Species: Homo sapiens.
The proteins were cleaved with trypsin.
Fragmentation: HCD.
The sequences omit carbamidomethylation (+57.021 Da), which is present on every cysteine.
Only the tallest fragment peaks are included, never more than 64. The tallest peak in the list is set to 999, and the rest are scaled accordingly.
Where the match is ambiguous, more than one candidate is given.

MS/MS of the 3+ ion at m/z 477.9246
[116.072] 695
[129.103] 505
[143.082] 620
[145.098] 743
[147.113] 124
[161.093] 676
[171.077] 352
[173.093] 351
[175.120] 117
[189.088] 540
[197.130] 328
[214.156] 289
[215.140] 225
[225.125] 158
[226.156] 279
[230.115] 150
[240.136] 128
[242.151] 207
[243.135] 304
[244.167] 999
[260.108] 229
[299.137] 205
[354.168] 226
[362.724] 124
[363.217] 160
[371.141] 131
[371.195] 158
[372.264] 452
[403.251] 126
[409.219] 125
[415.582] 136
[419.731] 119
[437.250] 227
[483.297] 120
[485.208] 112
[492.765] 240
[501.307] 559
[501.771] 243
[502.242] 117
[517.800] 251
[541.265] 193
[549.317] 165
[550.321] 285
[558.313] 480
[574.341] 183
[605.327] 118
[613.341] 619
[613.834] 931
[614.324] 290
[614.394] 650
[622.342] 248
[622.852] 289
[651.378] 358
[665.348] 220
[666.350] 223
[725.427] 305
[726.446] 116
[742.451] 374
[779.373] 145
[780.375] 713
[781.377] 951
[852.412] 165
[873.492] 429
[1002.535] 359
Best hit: STQLEMQLEKPK, very high, 99%
Monoisotopic mass: 1430.7439 Da
Mass error: +5.6 ppm
Explained intensity: 57%
Bonds covered: 10 of 11
Source protein: CDK-activating kinase assembly factor MAT1 (MNAT1, P51948)
Location: 205-216
Taxon: Homo sapiens
Stretches of unproven order: S1-T2
Peaks accounted for: 129.103: y1-H2O | 147.113: y1 | 161.093: a2 | 171.077: b2-H2O | 189.088: b2 | 215.140: internal LE-CO | 225.125: internal LE-H2O | 226.156: y2-H2O | 230.115: internal TQ | 242.151: y4-H2O^2+ | 243.135: internal LE | 244.167: y2 | 260.108: internal MQ | 299.137: b3-H2O | 362.724: y6-H2O^2+ | 363.217: y6-NH3^2+ | 371.195: internal QLE | 372.264: y3 | 437.250: y7^2+ | 483.297: y4-H2O | 492.765: y8-H2O^2+ | 501.307: y4 | 501.771: y8^2+ | 541.265: b5-H2O | 558.313: y9^2+ | 613.341: y10-H2O^2+ | 613.834: y10-NH3^2+ | 614.394: y5 | 622.342: y10^2+ | 725.427: y6-NH3 | 742.451: y6 | 873.492: y7 | 1002.535: y8